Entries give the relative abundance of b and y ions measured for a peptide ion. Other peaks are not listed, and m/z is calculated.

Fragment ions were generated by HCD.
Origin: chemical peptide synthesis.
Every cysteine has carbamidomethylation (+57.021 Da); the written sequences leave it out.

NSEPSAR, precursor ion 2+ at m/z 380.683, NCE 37
175.1190|36 (y1) / 202.0822|9 (b2) / 215.6241|12 (y4++) / 246.1561|7 (y2) / 331.1248|1 (b3) / 333.1881|23 (y3)
430.2408|100 (y4) / 559.2834|7 (y5) / 646.3155|7 (y6)

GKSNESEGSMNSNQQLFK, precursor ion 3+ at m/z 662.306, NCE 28
147.1128|63 (y1) / 186.1237|22 (b2) / 273.1557|4 (b3) / 294.1812|96 (y2) / 387.1987|5 (b4) / 389.2163|7 (y6++)
395.1723|4 (b8++) / 407.2653|39 (y3) / 432.7323|9 (y7++) / 438.6883|7 (b9++) / 489.7538|17 (y8++) / 504.2086|5 (b10++)
516.2413|18 (b5) / 535.3239|28 (y4) / 555.2740|10 (y9++) / 561.2300|4 (b11++) / 603.2733|10 (b6) / 604.7460|12 (b12++)
627.3008|4 (y11++) / 661.7675|4 (b13++) / 725.7968|14 (b14++) / 732.3159|21 (b7) / 777.4254|60 (y6) / 789.3373|24 (b8)
789.8261|9 (b15++) / 864.4574|94 (y7) / 876.3694|84 (b9) / 978.5003|100 (y8) / 1007.4099|38 (b10) / 1109.5408|13 (y9)
1121.4528|12 (b11) / 1253.5942|5 (y11)

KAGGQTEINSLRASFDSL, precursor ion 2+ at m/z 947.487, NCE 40
132.1019|25 (y1) / 200.1394|44 (b2) / 219.1339|20 (y2) / 257.1608|39 (b3) / 314.1823|33 (b4) / 442.2408|14 (b5)
498.2614|15 (y9++) / 672.3311|22 (b7) / 795.3995|21 (y7) / 908.4836|25 (y8) / 995.5156|49 (y9) / 1109.5586|100 (y10)
1222.6426|65 (y11) / 1351.6852|15 (y12) / 1452.7329|26 (y13)